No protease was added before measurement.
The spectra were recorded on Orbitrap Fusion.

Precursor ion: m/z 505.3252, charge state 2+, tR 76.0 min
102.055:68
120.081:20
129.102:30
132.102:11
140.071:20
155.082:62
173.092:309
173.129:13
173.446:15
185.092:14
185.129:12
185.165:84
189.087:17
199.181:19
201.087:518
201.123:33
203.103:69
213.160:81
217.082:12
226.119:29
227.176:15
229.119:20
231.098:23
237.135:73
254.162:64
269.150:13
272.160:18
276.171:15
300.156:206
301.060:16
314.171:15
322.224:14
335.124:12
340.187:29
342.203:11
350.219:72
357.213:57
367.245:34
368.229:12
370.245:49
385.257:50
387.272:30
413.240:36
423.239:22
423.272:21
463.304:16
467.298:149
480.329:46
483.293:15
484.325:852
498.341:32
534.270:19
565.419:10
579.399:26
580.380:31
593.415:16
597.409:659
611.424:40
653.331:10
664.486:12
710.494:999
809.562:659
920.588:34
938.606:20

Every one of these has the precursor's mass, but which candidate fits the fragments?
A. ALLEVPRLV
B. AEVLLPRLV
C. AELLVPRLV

Answer B: AEVLLPRLV.

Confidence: almost certain, 99%
Peak labels:
102.055	E immonium
173.092	a2
199.181	internal LL-CO
201.087	b2
201.123	internal EV-CO
213.160	y2-H2O
227.176	internal LL
229.119	internal EV
254.162	internal PR
272.160	a3
300.156	b3
342.203	internal EVL
367.245	internal LPR
370.245	y3-NH3
387.272	y3
413.240	b4
467.298	y4-NH3
480.329	internal LLPR
484.325	y4
580.380	y5-NH3
597.409	y5
710.494	y6
809.562	y7
920.588	y8-H2O
938.606	y8